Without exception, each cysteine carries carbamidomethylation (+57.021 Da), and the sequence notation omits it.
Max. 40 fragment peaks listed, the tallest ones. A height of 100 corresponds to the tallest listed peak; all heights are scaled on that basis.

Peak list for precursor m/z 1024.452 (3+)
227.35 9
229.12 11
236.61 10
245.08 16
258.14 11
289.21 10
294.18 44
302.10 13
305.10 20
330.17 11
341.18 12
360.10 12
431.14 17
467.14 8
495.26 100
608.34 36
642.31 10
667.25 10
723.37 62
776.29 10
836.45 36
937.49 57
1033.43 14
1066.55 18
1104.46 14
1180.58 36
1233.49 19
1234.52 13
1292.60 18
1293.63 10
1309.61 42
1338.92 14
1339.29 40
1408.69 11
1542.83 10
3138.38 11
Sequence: TGVTTAEEEDAEADDEVENETLDISNFK (0.99)
Bond coverage: 14 of 27 | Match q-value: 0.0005 | Taxon: Sordaria macrospora | Neutral mass: 3070.334 Da
Interpreted peaks:
229.12 → int(EV)
245.08 → int(ED)
258.14 → b3
294.18 → y2
302.10 → int(ADD)
330.17 → int(TLD)
341.18 → b4-H2O
360.10 → int(DDE)
431.14 → int(EADD)
495.26 → y4
608.34 → y5
642.31 → b7-H2O
723.37 → y6
836.45 → y7
937.49 → y8
1033.43 → b10
1066.55 → y9
1104.46 → b11
1180.58 → y10
1233.49 → b12
1292.60 → y11-NH3
1309.61 → y11
1408.69 → y12

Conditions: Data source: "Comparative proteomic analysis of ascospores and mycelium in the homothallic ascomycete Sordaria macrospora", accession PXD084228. The sample under study is from Sordaria macrospora. Experimental condition: genotype: wild type; medium: SWG medium. Peptides were generated by digestion with trypsin. Fragmentation: HCD; instrument: Q Exactive HF.